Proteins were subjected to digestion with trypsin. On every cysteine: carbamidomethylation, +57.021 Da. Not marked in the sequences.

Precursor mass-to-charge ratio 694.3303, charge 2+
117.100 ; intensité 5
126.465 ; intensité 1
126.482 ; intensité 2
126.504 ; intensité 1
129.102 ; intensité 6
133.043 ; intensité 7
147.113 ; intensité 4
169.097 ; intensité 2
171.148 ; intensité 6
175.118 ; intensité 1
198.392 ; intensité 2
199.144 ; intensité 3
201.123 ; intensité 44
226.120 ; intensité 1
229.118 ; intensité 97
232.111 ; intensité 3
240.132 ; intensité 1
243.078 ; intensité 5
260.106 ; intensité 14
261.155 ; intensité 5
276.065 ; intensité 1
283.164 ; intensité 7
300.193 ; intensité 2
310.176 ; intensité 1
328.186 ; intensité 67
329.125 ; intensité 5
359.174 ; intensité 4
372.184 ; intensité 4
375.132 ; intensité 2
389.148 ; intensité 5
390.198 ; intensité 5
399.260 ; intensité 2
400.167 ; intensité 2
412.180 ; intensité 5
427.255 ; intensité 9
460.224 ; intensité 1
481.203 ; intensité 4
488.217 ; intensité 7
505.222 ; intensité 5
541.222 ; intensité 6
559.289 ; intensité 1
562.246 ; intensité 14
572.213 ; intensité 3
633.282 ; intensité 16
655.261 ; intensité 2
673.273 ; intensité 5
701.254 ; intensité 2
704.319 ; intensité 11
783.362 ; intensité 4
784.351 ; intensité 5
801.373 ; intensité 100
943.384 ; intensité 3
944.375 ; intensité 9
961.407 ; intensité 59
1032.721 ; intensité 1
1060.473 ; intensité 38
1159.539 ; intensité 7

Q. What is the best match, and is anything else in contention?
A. {"DLVVCPAAGDENK": "99%"}

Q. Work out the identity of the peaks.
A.
129.102 → y1-H2O
133.043 → imm. C(cam)
147.113 → y1
169.097 → int. PA
171.148 → int. VV-CO
199.144 → int. VV
201.123 → a2
229.118 → b2
232.111 → int. VC-CO
240.132 → int. PAA
260.106 → int. VC
261.155 → y2
300.193 → a3
310.176 → b3-H2O
328.186 → b3
329.125 → int. CPA
359.174 → int. VVC
372.184 → y3-H2O
390.198 → y3
399.260 → a4
400.167 → int. CPAA
412.180 → int. PAAGD
427.255 → b4
481.203 → y9++
505.222 → y4
541.222 → int. PAAGDE
562.246 → y5
633.282 → y6
704.319 → y7
783.362 → y8-H2O
784.351 → y8-NH3
801.373 → y8
943.384 → y9-H2O
944.375 → y9-NH3
961.407 → y9
1060.473 → y10
1159.539 → y11

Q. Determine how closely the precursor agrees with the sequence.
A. Using the theoretical m/z of 694.3297, one obtains an error of +0.8 ppm.

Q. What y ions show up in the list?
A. y1, y2, y3, y4, y5, y6, y7, y8, y9, y10 and y11.